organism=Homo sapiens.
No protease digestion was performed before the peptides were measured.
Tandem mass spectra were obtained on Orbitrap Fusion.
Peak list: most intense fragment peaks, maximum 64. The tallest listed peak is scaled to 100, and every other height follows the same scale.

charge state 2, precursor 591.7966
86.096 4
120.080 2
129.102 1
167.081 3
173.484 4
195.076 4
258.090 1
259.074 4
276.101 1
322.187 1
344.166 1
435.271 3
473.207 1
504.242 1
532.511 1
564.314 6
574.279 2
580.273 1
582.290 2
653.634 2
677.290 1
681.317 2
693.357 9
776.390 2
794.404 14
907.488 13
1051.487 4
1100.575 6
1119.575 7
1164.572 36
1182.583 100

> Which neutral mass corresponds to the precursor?
M = (m/z − 1.00728) × 2 = 1181.579 Da.

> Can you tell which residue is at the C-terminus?
Leucine or isoleucine, symbol L/I.

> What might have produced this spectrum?
QM(ox)LTEEFRL [99%]

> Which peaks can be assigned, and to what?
{"1182.583": "prec", "794.404": "y6", "907.488": "y7", "693.357": "y5", "564.314": "y4", "86.096": "imm(L/I)", "259.074": "b2-NH3", "1051.487": "b8", "435.271": "y3", "776.390": "y6-H2O", "120.080": "imm(F)", "473.207": "b4-NH3", "276.101": "b2", "258.090": "b2-H2O"}

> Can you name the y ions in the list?
y3, y4, y5, y6 and y7.

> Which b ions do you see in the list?
b2 and b8.

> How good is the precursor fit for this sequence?
That is an error of +3.0 ppm, since the calculated m/z is 591.7948.

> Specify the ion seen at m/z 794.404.
At m/z 794.404 the ion is y6, which denotes the last 6 residues (TEEFRL), charge 1+.